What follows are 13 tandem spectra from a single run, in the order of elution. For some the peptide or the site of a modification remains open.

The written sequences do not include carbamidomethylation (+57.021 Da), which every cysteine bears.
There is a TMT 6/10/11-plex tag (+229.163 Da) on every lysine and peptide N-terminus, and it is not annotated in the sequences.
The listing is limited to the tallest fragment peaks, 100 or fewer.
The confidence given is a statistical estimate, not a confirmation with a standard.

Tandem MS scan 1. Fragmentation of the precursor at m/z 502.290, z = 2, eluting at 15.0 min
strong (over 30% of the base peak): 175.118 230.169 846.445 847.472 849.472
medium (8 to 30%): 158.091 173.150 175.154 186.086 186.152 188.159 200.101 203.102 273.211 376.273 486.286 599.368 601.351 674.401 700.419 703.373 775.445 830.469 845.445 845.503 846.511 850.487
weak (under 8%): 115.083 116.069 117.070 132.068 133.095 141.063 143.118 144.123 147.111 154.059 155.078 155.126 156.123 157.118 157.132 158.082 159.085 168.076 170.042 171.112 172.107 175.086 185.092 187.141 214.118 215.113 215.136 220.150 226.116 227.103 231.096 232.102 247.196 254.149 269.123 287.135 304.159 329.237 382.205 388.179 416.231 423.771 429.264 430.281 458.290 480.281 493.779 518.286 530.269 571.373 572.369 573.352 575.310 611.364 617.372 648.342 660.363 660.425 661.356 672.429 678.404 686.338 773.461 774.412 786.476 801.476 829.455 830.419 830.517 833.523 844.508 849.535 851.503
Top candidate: AQGLTER
Conf.: 0.75
Ions assigned: 158.09 y1-NH3, 175.12 y1, 230.17 intact tag, 273.21 a1, 287.14 y2-NH3, 304.16 y2, 388.18 y3-NH3, 429.26 b2, 458.29 a3, 486.29 b3, 493.78 precursor-NH3++, 518.29 y4, 571.37 a4, 575.31 y5, 599.37 b4, 686.34 y6-NH3, 700.42 b5, 703.37 y6, 829.46 b6

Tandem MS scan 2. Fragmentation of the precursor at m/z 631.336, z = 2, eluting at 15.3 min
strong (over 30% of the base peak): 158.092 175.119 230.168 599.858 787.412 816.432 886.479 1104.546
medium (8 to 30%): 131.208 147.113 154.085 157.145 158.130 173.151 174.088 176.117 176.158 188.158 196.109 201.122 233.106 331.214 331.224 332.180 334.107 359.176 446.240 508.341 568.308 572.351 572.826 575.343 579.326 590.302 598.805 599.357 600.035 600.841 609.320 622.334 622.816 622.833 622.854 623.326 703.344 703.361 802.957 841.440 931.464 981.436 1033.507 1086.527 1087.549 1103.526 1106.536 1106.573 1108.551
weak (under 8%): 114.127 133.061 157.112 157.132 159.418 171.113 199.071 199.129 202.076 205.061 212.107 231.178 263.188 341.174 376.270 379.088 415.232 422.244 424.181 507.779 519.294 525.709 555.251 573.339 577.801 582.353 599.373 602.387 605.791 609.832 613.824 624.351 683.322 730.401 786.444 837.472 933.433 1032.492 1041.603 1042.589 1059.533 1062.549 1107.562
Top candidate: TDINGGVNSR
Conf.: 0.85
Explained intensity: 26%; Cleavages seen: 7 of 9; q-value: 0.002
Ions assigned: 158.09 y1-NH3, 175.12 y1, 230.17 intact tag, 331.21 b1, 446.24 b2, 622.33 precursor-H2O++, 622.83 precursor-NH3++, 703.34 y7, 730.40 b5, 787.41 b6, 816.43 y8, 886.48 b7, 931.46 y9, 1087.55 b9

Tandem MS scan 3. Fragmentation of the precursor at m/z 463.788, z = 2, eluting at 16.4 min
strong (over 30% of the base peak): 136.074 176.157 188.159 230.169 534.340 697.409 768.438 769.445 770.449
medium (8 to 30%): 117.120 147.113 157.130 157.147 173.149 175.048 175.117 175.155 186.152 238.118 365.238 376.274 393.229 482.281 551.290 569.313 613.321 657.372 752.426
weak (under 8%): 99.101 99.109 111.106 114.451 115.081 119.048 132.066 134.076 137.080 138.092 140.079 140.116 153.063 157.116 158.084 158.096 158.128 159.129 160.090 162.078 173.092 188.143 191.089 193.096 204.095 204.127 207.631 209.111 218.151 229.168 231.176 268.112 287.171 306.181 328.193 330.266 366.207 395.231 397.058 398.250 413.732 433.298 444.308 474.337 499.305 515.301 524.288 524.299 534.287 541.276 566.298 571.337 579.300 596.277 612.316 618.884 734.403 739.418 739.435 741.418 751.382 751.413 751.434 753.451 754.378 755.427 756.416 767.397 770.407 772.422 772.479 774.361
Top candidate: no peptide assigned

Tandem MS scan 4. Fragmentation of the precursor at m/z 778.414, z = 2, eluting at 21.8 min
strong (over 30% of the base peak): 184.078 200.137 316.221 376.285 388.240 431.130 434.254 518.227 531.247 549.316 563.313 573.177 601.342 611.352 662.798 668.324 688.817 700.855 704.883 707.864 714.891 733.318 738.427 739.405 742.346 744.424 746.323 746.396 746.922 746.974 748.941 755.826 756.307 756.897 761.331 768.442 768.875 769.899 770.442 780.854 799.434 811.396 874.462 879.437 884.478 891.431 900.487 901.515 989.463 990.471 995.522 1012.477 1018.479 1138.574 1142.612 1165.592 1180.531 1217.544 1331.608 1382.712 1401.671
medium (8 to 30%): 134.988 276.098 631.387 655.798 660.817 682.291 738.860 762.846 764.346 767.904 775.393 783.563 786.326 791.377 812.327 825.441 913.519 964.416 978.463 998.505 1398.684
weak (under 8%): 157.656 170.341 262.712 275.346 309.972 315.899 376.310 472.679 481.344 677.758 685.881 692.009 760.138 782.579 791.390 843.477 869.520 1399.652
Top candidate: not identified

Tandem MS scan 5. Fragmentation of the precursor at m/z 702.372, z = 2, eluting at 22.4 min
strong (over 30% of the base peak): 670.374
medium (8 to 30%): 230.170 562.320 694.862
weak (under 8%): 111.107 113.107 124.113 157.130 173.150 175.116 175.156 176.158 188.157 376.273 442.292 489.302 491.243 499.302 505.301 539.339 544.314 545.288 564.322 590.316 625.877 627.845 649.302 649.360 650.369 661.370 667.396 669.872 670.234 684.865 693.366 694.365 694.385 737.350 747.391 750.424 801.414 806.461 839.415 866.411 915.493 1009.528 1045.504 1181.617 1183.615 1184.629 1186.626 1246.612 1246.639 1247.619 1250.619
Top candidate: TCVM(+15.99)QYK
Conf.: 0.75
Ions assigned: 230.17 intact tag, 376.27 y1, 491.24 b2, 539.34 y2, 562.32 a3, 590.32 b3, 650.37 y3-NH3, 667.40 y3, 670.37 precursor-CH4SO++, 693.37 precursor-H2O++, 737.35 b4, 801.41 b5-CH4SO, 1009.53 y6-CH4SO

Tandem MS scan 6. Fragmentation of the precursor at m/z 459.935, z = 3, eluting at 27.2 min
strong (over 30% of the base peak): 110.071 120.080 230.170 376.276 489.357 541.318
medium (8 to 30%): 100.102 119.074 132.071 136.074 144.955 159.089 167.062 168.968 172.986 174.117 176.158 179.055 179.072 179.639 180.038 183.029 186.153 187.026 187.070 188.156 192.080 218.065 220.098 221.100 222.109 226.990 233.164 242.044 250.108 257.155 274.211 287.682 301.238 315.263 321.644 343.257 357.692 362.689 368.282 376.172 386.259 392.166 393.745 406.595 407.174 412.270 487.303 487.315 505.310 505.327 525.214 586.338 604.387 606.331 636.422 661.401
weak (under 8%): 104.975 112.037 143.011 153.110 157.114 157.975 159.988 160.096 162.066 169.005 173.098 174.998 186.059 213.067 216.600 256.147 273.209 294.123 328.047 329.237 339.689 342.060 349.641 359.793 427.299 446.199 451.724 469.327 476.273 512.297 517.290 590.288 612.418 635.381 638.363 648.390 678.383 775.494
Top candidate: unidentified

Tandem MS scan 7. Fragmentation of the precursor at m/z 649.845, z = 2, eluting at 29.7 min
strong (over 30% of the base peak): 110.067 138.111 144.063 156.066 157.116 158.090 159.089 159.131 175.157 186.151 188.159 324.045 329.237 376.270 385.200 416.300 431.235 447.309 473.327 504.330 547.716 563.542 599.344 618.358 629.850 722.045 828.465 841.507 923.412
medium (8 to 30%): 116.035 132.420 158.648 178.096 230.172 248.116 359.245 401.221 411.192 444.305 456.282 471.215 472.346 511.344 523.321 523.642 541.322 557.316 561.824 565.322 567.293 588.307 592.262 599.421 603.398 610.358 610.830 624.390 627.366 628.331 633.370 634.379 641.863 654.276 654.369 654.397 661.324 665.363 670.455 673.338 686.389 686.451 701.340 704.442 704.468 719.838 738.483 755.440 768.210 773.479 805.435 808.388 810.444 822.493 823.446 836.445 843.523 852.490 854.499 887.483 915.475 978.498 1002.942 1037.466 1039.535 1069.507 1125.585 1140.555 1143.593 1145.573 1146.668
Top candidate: unknown

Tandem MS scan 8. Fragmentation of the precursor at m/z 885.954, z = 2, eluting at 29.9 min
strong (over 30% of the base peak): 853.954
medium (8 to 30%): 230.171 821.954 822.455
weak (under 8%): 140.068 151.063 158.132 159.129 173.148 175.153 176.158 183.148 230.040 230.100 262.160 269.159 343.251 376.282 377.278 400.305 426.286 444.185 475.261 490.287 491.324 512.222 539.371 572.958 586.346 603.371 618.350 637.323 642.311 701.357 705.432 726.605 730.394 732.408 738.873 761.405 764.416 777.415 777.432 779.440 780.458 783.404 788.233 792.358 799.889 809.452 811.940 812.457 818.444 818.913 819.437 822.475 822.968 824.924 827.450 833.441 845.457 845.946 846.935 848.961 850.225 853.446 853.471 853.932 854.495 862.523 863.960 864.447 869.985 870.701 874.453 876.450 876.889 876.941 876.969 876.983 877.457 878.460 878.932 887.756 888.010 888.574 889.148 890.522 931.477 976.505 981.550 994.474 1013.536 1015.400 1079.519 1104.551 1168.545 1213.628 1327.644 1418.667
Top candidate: no reliable match

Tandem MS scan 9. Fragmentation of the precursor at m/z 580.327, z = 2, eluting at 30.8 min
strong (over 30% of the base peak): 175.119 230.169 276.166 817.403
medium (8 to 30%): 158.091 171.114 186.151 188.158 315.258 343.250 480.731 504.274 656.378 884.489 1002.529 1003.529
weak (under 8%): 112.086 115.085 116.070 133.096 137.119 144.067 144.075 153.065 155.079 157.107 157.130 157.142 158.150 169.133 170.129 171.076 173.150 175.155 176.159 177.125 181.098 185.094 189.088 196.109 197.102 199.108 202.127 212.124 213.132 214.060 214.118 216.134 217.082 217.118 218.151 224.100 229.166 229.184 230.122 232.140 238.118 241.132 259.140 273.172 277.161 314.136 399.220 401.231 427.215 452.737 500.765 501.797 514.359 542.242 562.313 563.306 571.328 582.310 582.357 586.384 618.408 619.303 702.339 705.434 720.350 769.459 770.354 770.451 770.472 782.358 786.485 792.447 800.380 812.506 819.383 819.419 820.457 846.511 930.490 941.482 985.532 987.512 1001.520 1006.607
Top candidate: IPTDLDTR
Conf.: 0.95
Explained intensity: 65%; Cleavages seen: 7 of 7; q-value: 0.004
Ions assigned: 112.09 immonium R-NH3, 157.11 y1-H2O, 158.09 y1-NH3, 171.11 internal-PT-CO, 175.12 y1, 181.10 internal-PT-H2O, 189.09 internal-TD-CO, 199.11 internal-PT, 217.08 internal-TD, 230.17 intact tag, 259.14 y2-NH3, 276.17 y2, 314.14 internal-PTD, 315.26 a1, 343.25 b1, 427.22 internal-PTDL, 504.27 y4, 542.24 internal-PTDLD, 571.33 precursor-H2O++, 619.30 y5, 656.38 b4, 702.34 y6-H2O, 720.35 y6, 769.46 b5, 800.38 y7-NH3, 817.40 y7, 884.49 b6, 985.53 b7

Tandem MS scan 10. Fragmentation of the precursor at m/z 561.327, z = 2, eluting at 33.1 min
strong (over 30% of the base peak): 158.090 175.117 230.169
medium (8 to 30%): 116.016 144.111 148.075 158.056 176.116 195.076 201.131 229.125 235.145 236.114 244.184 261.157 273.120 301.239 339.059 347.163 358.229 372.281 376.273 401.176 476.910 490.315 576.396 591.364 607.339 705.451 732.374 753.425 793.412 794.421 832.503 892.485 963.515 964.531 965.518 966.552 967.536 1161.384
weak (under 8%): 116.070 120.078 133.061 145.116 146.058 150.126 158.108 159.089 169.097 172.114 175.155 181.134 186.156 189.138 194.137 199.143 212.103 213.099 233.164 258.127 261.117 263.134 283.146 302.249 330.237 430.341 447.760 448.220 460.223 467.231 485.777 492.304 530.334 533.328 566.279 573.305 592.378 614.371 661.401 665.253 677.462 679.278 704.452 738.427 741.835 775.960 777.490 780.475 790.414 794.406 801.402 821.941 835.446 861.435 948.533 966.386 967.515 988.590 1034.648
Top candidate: VYVLAGDR
Conf.: 0.90
Explained intensity: 28%; Cleavages seen: 6 of 7; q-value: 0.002
Ions assigned: 158.09 y1-NH3, 175.12 y1, 230.17 intact tag, 273.12 y2-NH3, 301.24 a1, 347.16 y3, 401.18 y4-NH3, 591.36 b3, 704.45 b4, 793.41 y7, 832.50 b6

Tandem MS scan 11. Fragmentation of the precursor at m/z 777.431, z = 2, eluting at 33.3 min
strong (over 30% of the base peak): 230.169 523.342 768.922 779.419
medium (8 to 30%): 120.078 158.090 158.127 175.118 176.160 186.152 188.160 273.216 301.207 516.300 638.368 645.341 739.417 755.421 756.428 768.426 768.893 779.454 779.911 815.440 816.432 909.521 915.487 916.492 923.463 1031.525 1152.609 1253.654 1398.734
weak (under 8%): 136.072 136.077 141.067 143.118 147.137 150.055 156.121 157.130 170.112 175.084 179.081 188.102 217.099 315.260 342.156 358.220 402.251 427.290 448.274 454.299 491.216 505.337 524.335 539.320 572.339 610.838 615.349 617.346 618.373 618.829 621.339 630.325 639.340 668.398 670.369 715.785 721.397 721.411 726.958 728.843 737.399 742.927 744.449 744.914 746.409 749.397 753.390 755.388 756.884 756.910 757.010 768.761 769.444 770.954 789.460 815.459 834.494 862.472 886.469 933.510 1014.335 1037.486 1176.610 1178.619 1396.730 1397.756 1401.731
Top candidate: unknown

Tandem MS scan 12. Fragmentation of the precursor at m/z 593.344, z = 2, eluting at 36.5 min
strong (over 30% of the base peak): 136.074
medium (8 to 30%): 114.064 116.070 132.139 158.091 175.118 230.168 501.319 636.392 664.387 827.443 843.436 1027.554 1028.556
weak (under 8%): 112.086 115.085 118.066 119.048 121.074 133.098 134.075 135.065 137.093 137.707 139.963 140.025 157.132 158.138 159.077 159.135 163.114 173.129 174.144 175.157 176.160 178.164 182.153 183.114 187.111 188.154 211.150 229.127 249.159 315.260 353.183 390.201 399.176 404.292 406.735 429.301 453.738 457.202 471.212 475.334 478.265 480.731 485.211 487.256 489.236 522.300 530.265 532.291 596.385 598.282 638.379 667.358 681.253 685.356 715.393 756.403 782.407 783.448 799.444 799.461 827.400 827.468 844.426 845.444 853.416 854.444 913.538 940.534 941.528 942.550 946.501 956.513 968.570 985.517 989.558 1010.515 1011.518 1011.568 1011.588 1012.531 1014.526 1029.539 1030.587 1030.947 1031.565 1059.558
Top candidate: LSAYYIAR
Conf.: 0.90
Explained intensity: 50%; Cleavages seen: 7 of 7; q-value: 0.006
Ions assigned: 112.09 immonium R-NH3, 136.07 immonium Y, 158.09 y1-NH3, 159.08 internal-SA, 175.12 y1, 229.13 y2-NH3, 230.17 intact tag, 315.26 a1, 501.32 b3, 522.30 y4, 636.39 a4, 664.39 b4, 685.36 y5, 756.40 y6, 827.44 b5, 843.44 y7, 940.53 b6, 1011.57 b7

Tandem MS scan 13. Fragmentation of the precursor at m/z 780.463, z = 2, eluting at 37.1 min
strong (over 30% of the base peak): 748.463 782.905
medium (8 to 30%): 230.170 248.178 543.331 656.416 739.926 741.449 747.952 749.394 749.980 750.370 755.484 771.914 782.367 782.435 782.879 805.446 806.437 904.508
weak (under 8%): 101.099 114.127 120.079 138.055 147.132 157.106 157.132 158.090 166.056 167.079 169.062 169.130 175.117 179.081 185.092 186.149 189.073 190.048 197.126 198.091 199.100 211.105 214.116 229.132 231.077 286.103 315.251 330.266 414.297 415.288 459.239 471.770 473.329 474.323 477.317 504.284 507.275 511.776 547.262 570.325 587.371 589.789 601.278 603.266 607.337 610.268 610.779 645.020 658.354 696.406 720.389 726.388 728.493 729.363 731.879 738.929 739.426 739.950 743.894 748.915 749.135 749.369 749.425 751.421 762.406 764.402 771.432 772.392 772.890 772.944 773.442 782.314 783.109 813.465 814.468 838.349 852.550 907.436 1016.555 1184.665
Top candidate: ALELVPGQM(+15.99)K
Conf.: 0.45
Ions assigned: 230.17 intact tag, 414.30 b2, 543.33 b3, 587.37 y3-CH4SO, 656.42 b4, 741.45 y5-CH4SO, 748.46 precursor-CH4SO++, 755.48 b5, 805.45 y5, 852.55 b6, 904.51 y6, 1184.67 b9

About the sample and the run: Sample conditions: organism: Haematococcus pluvialis; material: extracellular vesicles from culture medium; treatment: high light (350 µmol/m2/s) and sodium acetate (45 mM) stress; extract: exosome protein extraction kit, tryptic peptides; method: TMT labelling, HPLC fractionation, LC-MS/MS. The proteins had been digested by trypsin.